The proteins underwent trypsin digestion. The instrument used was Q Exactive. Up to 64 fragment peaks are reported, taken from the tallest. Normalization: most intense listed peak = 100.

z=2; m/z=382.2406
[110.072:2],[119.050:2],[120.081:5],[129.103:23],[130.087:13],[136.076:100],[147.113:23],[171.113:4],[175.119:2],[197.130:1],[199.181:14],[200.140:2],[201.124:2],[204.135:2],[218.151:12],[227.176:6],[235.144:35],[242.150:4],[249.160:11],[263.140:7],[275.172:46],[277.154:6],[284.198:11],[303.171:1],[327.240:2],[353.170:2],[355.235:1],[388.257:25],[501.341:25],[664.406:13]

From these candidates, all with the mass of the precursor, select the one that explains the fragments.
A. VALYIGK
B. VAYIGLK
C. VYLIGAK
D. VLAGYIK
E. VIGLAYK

C: VYLIGAK. Counting the matched b and y ions gives 5 for A, 3 for B, 7 for C, 3 for D and 2 for E.

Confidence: 99%
Labelled peaks: 147.11 -> y1 | 218.15 -> y2 | 275.17 -> y3 | 388.26 -> y4 | 501.34 -> y5 | 664.41 -> y6 | 263.14 -> b2 | 129.10 -> y1-H2O | 130.09 -> y1-NH3 | 200.14 -> y2-H2O | 201.12 -> y2-NH3 | 235.14 -> a2 | 171.11 -> internal IG | 199.18 -> internal LI-CO | 227.18 -> internal LI | 242.15 -> internal IGA | 249.16 -> internal YL-CO | 277.15 -> internal YL | 284.20 -> internal LIG | 355.24 -> internal LIGA | 136.08 -> immonium Y